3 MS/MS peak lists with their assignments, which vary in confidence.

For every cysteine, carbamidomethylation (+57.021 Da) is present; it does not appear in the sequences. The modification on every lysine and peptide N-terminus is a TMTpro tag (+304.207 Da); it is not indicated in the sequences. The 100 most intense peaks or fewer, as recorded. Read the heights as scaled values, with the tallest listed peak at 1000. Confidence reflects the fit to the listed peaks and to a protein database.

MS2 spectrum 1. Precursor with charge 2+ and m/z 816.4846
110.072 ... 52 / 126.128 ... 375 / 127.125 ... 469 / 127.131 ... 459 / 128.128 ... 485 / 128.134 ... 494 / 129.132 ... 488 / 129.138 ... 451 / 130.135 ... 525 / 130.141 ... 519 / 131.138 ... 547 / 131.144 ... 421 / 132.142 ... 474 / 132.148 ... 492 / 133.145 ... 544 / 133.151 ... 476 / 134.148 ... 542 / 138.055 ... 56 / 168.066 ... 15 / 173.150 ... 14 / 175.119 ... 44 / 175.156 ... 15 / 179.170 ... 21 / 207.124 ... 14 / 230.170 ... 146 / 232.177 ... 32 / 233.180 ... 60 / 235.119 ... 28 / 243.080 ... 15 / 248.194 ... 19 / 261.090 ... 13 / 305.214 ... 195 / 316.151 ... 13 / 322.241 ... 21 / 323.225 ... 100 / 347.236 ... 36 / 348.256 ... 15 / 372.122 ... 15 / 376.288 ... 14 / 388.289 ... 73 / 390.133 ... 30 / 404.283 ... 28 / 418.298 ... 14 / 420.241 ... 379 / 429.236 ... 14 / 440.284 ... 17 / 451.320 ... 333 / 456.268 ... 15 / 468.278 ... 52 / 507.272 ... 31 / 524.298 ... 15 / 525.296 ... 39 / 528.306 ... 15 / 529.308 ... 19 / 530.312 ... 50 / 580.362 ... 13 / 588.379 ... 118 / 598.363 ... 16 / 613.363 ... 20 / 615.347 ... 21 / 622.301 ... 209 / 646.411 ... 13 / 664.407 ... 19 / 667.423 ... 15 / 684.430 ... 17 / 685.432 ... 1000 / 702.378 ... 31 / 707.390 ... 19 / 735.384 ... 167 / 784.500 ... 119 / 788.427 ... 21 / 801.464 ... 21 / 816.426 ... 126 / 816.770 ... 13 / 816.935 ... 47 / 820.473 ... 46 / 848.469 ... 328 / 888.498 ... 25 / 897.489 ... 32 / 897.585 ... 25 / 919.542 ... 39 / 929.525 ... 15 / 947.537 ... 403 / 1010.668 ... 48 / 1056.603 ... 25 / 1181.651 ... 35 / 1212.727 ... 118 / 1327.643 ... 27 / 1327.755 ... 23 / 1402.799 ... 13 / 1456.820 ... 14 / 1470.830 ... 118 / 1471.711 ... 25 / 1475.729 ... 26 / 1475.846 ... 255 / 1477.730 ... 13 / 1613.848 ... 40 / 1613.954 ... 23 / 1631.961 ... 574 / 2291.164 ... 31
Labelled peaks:
- y1, 451.320
- y2, 588.379
- y3, 685.432
- y4, 784.500
- y5, 897.585
- y6, 1010.668
- y8, 1212.727
- b1, 420.241
- b2, 507.272
- b3, 622.301
- b4, 735.384
- b5, 848.469
- b6, 947.537
- b8, 1181.651
- y3-H2O, 667.423
- b6-H2O, 929.525
- a4, 707.390
- a5, 820.473
- a6, 919.542
- precursor, 1631.961
- PH-CO internal, 207.124
- PH internal, 235.119
- SDI internal, 316.151
- SDII internal, 429.236
- imm(H), 110.072
- whole tag, 305.214
- reporter, 126.128
- reporter, 127.125
- reporter, 127.131
- reporter, 128.128
- reporter, 128.134
- reporter, 129.132
- reporter, 129.138
- reporter, 130.135
- reporter, 130.141
- reporter, 131.138
- reporter, 131.144
- reporter, 132.142
- reporter, 132.148
- reporter, 133.145
- reporter, 133.151
- reporter, 134.148
Sequences that fit:
- N[+0.9840]SDIIVPHK | high, 99%
Explained intensity: 85%
Bond coverage: 8 of 8
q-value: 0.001
Precursor neutral mass: 1630.955 Da
Order not fixed by the main ion series: none

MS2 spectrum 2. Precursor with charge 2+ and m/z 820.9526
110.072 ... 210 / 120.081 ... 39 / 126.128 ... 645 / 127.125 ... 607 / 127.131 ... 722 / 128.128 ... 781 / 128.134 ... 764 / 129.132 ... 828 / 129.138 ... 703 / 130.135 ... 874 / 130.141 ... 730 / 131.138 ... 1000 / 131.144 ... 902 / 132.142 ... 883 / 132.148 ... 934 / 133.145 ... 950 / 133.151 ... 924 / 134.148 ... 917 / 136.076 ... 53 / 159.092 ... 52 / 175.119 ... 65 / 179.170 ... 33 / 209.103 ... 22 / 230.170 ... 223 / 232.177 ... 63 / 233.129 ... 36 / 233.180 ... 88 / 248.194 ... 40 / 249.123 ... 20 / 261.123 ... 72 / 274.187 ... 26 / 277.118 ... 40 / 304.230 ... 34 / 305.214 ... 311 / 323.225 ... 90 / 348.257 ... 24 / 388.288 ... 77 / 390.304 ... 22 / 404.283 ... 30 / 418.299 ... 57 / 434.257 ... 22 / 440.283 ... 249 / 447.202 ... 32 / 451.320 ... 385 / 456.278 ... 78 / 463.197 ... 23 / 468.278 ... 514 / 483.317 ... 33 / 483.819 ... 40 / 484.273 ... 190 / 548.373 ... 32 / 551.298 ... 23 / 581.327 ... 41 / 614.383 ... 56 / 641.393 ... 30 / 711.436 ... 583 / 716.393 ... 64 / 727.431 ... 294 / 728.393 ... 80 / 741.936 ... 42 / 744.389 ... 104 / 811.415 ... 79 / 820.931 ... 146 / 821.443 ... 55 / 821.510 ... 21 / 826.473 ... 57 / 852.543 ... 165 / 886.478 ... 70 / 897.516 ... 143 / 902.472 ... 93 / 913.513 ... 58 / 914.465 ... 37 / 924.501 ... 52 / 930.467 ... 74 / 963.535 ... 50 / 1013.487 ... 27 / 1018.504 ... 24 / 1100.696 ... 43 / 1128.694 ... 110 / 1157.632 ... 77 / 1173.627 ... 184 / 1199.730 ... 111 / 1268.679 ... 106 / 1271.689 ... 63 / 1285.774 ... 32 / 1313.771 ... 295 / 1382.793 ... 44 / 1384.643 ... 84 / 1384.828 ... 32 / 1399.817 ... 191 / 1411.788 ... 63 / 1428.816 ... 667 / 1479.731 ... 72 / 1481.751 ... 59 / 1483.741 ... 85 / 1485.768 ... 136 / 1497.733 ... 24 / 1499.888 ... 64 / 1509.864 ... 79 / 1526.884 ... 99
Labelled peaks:
- y1, 451.320
- y2, 614.383
- y3, 711.436
- y4, 897.516
- y6, 1173.627
- b1, 468.278
- b2, 581.327
- b3, 744.389
- b4, 930.467
- a1, 440.283
- a3, 716.393
- a4, 902.472
- YWP internal, 447.202
- P[+15.9949]YW internal, 463.197
- imm(Y), 136.076
- imm(W), 159.092
- whole tag, 305.214
- reporter, 126.128
- reporter, 127.125
- reporter, 127.131
- reporter, 128.128
- reporter, 128.134
- reporter, 129.132
- reporter, 129.138
- reporter, 130.135
- reporter, 130.141
- reporter, 131.138
- reporter, 131.144
- reporter, 132.142
- reporter, 132.148
- reporter, 133.145
- reporter, 133.151
- reporter, 134.148
Sequences that fit:
- YP[+15.9949]YWPYK | medium, 75%
Precursor neutral mass: 1639.891 Da

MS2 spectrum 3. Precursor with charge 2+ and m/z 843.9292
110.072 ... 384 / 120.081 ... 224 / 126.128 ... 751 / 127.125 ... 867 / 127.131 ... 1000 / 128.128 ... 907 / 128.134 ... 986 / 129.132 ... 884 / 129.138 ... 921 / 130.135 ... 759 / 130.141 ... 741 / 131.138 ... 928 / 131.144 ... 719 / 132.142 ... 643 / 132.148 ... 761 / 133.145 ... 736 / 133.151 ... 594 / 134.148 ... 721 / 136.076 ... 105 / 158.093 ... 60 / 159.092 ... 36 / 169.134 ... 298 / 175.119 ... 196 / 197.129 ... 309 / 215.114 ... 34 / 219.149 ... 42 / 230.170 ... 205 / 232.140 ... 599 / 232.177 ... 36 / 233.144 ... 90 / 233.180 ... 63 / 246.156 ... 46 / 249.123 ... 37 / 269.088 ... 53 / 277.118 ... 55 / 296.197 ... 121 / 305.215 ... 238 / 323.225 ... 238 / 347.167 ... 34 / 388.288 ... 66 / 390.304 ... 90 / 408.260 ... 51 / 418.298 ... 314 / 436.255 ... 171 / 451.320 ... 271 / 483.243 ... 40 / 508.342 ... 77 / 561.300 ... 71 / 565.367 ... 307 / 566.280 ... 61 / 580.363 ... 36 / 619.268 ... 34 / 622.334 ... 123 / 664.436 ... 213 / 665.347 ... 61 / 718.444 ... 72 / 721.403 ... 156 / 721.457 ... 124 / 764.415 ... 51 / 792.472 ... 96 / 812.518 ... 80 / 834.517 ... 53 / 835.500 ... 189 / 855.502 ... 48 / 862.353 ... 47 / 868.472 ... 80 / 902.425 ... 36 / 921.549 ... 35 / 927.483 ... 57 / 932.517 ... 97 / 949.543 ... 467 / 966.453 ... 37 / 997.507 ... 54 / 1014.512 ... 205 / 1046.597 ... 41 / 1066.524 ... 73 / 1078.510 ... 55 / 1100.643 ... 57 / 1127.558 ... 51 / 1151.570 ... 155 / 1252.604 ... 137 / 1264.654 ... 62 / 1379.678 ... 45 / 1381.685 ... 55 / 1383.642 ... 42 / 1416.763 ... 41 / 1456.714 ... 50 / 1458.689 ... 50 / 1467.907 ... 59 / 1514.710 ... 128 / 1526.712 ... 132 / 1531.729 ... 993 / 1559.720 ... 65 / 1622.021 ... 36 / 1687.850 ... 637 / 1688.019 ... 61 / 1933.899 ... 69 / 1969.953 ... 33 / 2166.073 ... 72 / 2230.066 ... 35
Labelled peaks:
- y1, 175.119
- y2, 232.140
- y3, 347.167
- y5, 561.300
- y8, 966.453
- b1, 436.255
- b2, 622.334
- b3, 721.403
- b4, 868.472
- b5, 997.507
- y1-NH3, 158.093
- y2-NH3, 215.114
- a1, 408.260
- imm(F), 120.081
- imm(W), 159.092
- whole tag, 305.215
- reporter, 126.128
- reporter, 127.125
- reporter, 127.131
- reporter, 128.128
- reporter, 128.134
- reporter, 129.132
- reporter, 129.138
- reporter, 130.135
- reporter, 130.141
- reporter, 131.138
- reporter, 131.144
- reporter, 132.142
- reporter, 132.148
- reporter, 133.145
- reporter, 133.151
- reporter, 134.148
- y2 isotope, 233.144
Sequences that fit:
- MWVFEETIN[+0.9840]GR | high, 99%
Explained intensity: 64%
Bond coverage: 9 of 10
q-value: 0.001
Precursor neutral mass: 1685.844 Da
Order not fixed by the main ion series: T7-I8

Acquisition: The sample was obtained from Python bivittatus. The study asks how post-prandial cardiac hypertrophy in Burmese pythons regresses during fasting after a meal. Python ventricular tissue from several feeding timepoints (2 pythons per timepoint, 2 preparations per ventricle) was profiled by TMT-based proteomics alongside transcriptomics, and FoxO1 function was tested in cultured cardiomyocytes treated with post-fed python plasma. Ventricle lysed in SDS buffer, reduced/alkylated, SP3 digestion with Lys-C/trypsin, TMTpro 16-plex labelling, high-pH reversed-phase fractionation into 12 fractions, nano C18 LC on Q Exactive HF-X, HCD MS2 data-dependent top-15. The protease used was trypsin. MS used: Q Exactive HF-X. Fragments with a clear isotope pattern were recalculated as singly charged ions.